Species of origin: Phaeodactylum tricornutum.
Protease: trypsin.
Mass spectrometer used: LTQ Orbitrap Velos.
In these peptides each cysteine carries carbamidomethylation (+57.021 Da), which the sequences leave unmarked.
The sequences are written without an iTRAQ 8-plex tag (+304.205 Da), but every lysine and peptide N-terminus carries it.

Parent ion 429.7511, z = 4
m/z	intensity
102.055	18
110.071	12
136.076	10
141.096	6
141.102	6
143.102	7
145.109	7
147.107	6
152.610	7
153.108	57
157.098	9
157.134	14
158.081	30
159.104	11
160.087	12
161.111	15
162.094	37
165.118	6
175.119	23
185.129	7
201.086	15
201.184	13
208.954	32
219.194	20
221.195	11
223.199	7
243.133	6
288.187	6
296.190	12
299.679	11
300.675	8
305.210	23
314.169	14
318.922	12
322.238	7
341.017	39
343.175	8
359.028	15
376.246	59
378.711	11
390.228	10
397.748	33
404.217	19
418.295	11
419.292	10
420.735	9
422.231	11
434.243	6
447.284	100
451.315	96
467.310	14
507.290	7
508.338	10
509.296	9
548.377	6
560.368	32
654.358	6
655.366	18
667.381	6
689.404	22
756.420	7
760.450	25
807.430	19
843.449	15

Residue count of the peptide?
It has 11 residues.

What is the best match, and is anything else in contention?
AALEALSTGM(ox)K
Reliability: secure

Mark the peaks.
451.32 -> y1, 299.68 -> y2^2, 655.37 -> y3, 756.42 -> y4, 378.71 -> y4^2, 843.45 -> y5, 422.23 -> y5^2, 376.25 -> b1, 447.28 -> b2, 560.37 -> b3, 689.40 -> b4, 760.45 -> b5, 390.23 -> y5-CH4SO^2, 419.29 -> a2, 314.17 -> int(ALE), 102.06 -> imm(E), 305.21 -> tag ion

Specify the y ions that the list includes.
y1, y2, y3, y4 and y5.

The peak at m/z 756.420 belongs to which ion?
The ion y4 gives the peak at m/z 756.420; it corresponds to the last 4 residues (TGMK), charge 1+.

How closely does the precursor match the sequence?
m/z (calc) = 429.7510; error = +0.2 ppm.

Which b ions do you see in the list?
b1, b2, b3, b4 and b5.